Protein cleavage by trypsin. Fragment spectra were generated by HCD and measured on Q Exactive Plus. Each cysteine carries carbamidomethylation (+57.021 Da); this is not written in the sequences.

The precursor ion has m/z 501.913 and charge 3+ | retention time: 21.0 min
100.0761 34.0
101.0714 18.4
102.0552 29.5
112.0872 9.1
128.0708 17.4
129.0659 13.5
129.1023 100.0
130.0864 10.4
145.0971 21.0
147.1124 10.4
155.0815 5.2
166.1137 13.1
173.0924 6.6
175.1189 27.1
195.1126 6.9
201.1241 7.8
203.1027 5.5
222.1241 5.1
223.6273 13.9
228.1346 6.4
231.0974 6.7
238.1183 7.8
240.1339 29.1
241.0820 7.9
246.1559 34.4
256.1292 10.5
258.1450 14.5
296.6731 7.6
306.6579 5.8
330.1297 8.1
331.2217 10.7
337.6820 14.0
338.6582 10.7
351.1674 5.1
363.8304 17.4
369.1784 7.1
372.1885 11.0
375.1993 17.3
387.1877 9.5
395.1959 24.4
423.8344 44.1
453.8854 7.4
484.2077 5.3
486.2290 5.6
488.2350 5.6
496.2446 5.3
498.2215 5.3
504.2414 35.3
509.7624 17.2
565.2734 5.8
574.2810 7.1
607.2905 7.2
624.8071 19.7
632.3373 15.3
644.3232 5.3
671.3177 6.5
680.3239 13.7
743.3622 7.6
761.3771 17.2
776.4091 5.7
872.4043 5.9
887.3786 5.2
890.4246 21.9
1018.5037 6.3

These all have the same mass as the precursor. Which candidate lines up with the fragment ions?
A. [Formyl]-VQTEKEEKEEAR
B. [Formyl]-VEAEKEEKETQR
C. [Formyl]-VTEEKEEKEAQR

Option: A; peptide: [Formyl]-VQTEKEEKEEAR.

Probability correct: 0.90
Explained peaks: [(100.0761, "a1"), (101.0714, "imm Q"), (102.0552, "imm E"), (112.0872, "imm R-NH3"), (128.0708, "b1"), (175.1189, "y1"), (228.1346, "a2"), (238.1183, "b2-H2O"), (246.1559, "y2"), (256.1292, "b2"), (330.1297, "int EEA"), (369.1784, "int EKE-H2O"), (375.1993, "y3"), (387.1877, "int EKE"), (486.2290, "y4-H2O"), (488.2350, "int TEKE"), (496.2446, "prec-NH3 3+"), (504.2414, "y4"), (509.7624, "y8 2+"), (565.2734, "b9 2+"), (574.2810, "y9 2+"), (624.8071, "y10 2+"), (632.3373, "y5"), (680.3239, "y11-NH3 2+"), (743.3622, "b6"), (761.3771, "y6"), (872.4043, "b7"), (890.4246, "y7")]